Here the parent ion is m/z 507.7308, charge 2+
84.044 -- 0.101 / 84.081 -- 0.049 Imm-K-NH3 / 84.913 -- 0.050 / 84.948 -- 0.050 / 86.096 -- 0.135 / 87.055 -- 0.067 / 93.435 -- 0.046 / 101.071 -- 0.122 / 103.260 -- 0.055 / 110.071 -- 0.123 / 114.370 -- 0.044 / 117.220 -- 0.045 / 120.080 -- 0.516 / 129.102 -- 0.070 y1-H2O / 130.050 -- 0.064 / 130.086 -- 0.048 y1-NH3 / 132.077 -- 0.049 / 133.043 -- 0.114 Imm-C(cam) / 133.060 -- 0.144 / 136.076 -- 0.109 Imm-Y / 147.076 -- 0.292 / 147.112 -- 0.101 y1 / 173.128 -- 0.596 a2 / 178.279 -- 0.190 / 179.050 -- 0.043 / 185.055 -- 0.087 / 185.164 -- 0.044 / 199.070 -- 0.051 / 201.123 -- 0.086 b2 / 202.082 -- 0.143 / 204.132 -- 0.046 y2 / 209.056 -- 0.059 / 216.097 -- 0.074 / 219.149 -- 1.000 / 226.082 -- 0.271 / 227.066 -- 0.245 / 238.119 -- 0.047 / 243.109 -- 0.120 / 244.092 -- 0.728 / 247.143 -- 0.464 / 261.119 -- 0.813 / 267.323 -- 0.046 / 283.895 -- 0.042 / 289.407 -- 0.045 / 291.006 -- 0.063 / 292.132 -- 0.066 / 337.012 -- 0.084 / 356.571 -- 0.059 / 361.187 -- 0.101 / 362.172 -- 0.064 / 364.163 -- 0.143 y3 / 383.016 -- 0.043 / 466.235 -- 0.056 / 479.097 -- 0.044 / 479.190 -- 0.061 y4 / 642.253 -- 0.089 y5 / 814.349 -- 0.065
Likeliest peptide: TVTAYDC(+57.02)GK (confidence 90%)
Modifications: carbamidomethylation on C7 | Monoisotopic mass: 1013.4488 Da | Error: -1.7 ppm | Share of listed intensity explained: 18%

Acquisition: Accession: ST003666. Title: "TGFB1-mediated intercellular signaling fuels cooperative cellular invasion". The sample material stems from Homo sapiens. Recorded for this sample: material: conditioned medium; strain: leader subpopulation. The protein sample was treated with trypsin for digestion. Spectra were recorded on Thermo Orbitrap Fusion Lumos Tribrid using HCD fragmentation.